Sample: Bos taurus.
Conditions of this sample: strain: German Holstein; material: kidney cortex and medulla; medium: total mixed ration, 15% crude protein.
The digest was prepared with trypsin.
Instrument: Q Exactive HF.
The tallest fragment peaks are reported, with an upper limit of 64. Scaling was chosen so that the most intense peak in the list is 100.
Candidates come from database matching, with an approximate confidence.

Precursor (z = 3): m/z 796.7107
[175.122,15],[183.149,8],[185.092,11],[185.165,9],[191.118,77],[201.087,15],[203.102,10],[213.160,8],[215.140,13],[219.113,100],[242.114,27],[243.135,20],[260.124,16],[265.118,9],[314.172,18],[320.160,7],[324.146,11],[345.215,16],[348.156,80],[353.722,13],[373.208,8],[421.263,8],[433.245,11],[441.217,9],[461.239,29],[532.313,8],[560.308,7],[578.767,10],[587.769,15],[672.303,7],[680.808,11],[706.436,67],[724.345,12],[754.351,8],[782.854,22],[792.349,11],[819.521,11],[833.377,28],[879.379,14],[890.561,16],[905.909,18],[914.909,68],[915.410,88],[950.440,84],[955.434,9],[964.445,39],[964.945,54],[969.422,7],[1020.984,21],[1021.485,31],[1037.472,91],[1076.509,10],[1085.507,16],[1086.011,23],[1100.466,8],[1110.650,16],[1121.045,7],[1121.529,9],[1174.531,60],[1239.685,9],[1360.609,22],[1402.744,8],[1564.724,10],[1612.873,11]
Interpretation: FAELVYTGFWHSPEC[Propionamide]EFVR
Confidence: 99%
Modifications: propionamide on C15; Formula: C113H154N26O30S; Precursor mass error: +2.4 ppm; Explained intensity: 78%; Protein: Argininosuccinate synthase (ASS1, P14568); Location: 317-335; Organism: Bos taurus; Neutral mass: 2387.110 Da
Assigned peaks:
[175.122,15] (y1),[183.149,8] (?),[185.092,11] (internal-SP),[185.165,9] (internal-LV-CO),[191.118,77] (a2),[201.087,15] (internal-AE),[203.102,10] (?),[213.160,8] (internal-LV),[215.140,13] (internal-EL-CO),[219.113,100] (b2),[242.114,27] (?),[243.135,20] (internal-EL),[260.124,16] (?),[265.118,9] (internal-YT),[314.172,18] (internal-AEL),[320.160,7] (a3),[324.146,11] (internal-WH),[345.215,16] (?),[348.156,80] (b3),[353.722,13] (?),[373.208,8] (?),[421.263,8] (?),[433.245,11] (a4),[441.217,9] (?),[461.239,29] (b4),[532.313,8] (a5),[560.308,7] (b5),[578.767,10] (y9-H2O(2+)),[587.769,15] (y9(2+)),[672.303,7] (?),[680.808,11] (y10(2+)),[706.436,67] (?),[724.345,12] (y5),[754.351,8] (?),[782.854,22] (y12(2+)),[792.349,11] (?),[819.521,11] (?),[833.377,28] (y13(2+)),[879.379,14] (?),[890.561,16] (?),[905.909,18] (y14-H2O(2+)),[914.909,68] (y14(2+)),[915.410,88] (y14(2+) iso1),[950.440,84] (y7),[955.434,9] (y15-H2O(2+)),[964.445,39] (y15(2+)),[964.945,54] (y15(2+) iso1),[969.422,7] (?),[1020.984,21] (y16(2+)),[1021.485,31] (y16(2+) iso1),[1037.472,91] (y8),[1076.509,10] (y17-H2O(2+)),[1085.507,16] (y17(2+)),[1086.011,23] (y17(2+) iso1),[1100.466,8] (?),[1110.650,16] (?),[1121.045,7] (?),[1121.529,9] (?),[1174.531,60] (y9),[1239.685,9] (?),[1360.609,22] (y10),[1402.744,8] (?),[1564.724,10] (?),[1612.873,11] (?)
Probable second peptide in the scan: TTGIVMDSGDGVTHTVPIYEGYALPHAILR, charge 4, m/z 796.66; its peaks: 203.102: b2 | 260.124: b3 | 373.208: b4 | 706.436: y6 | 819.521: y7 | 890.561: y8 | 1239.685: y11 | 1402.744: y12